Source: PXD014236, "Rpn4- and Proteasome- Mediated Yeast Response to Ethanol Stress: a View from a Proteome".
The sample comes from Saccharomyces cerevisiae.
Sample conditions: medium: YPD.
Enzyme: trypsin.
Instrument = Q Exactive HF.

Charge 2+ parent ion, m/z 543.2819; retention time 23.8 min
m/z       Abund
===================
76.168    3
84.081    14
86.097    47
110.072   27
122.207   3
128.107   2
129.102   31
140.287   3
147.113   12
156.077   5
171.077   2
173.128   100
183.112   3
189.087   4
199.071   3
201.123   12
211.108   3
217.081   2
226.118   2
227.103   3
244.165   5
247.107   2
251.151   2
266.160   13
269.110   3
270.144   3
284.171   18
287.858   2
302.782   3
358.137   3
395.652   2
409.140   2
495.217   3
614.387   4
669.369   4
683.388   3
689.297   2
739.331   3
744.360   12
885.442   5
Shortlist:
#1 SLSETNGLHK (firm)
Mods: none; Elemental formula: C45H76N14O17; Bonds covered: 4 of 9; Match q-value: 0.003; Species: Saccharomyces cerevisiae; Neutral mass: 1084.549 Da; Residues the ladder does not order: S1-L2, S3-E4, T5-L8
Assignments:
84.08	immonium K-NH3
86.10	immonium L/I
110.07	immonium H
129.10	y1-H2O
147.11	y1
173.13	a2
183.11	b2-H2O
189.09	int(SE-CO)
199.07	int(SE-H2O)
201.12	b2
217.08	int(SE)
251.15	int(LH)
266.16	y2-H2O
270.14	b3-H2O
284.17	y2
669.37	y6
885.44	y8